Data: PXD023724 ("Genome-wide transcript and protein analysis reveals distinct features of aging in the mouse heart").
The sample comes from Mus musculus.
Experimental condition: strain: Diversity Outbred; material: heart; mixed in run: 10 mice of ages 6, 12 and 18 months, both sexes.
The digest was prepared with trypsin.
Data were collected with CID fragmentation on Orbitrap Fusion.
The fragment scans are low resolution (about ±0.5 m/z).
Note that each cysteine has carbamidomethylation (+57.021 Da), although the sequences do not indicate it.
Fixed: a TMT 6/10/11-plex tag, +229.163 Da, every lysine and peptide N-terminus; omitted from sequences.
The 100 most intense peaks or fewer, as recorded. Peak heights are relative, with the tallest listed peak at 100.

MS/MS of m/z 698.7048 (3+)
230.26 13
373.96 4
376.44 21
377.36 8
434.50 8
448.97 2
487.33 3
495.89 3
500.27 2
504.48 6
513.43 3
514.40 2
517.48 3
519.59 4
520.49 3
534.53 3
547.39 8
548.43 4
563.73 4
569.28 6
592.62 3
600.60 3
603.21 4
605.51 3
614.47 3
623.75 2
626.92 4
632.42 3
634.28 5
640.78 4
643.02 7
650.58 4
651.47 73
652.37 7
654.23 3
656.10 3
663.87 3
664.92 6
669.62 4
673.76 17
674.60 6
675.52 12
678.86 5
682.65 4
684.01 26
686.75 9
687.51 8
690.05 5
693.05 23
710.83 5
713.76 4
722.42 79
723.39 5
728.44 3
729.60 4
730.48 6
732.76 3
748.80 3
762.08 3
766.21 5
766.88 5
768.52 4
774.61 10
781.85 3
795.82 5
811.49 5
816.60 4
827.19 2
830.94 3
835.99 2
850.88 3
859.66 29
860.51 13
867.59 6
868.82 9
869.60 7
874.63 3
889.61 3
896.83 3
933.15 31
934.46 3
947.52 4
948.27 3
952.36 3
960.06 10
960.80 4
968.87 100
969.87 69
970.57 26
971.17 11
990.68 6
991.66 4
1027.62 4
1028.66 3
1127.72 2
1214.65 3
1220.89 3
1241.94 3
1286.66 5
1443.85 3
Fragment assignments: y1 +K at 376.44; y2 +Q at 504.48; y3 +F at 651.47; y5 +TD(na) at 889.61; y6 +T at 990.68; y11++ at 774.61; y13++ +GI at 859.66; b2 +FG at 434.50; b3 +I at 547.39; b4 +Q at 675.52; b6 +AQ at 874.63; b11 at 1443.85; b11++ at 722.42; prec-H2O+++ at 693.05; b3 M+1 at 548.43; y3 M+1 at 652.37; y6 M+1 at 991.66
ID: FGIQAQMVTTDFQK plus a sodium ion in place of a proton (+21.982 Da), site not determined (confidence 90%)
Source protein: Proteasome subunit beta type-3 (Psmb3, Q9R1P1) | Residues: 28-41 | Organism: Mus musculus | Measured neutral mass: 2093.093 Da